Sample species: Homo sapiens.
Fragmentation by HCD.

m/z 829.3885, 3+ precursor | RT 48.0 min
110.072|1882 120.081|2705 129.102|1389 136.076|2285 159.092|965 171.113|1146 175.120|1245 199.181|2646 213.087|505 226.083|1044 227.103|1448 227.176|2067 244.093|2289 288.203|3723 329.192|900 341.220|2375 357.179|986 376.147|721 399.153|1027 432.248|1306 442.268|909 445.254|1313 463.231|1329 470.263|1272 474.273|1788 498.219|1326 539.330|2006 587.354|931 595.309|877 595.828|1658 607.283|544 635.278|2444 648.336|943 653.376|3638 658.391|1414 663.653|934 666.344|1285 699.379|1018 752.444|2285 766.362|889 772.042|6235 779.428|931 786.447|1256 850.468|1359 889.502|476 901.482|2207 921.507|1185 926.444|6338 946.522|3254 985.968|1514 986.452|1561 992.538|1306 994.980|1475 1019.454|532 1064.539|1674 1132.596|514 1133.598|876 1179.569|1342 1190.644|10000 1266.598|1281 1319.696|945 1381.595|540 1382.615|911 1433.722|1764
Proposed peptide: GDPEVHPQSEDYWGHVNPIGPR, 0.99
Modifications: none; Theoretical neutral mass: 2485.1411 Da; Precursor mass error: +1.0 ppm; Bonds covered: 13 of 21; Source protein: UDP-glucuronic acid decarboxylase 1 (UXS1, Q8NBZ7); Protein's organism: Homo sapiens; Order taken from the database: G1-D2, P3-E4, P7-D11, P18-I19, G20-P21
What each peak is:
  110.072 immonium H
  136.076 immonium Y
  159.092 immonium W
  175.120 y1
  329.192 y3
  399.153 b4
  445.254 y8++
  463.231 int. PEVH
  498.219 b5
  539.330 y5
  607.283 a6
  635.278 b6
  648.336 y11++
  653.376 y6
  752.444 y7
  772.042 y20+++
  889.502 y8
  926.444 y16++
  946.522 y9
  985.968 y17-H2O++
  986.452 y17-NH3++
  994.980 y17++
  1132.596 y10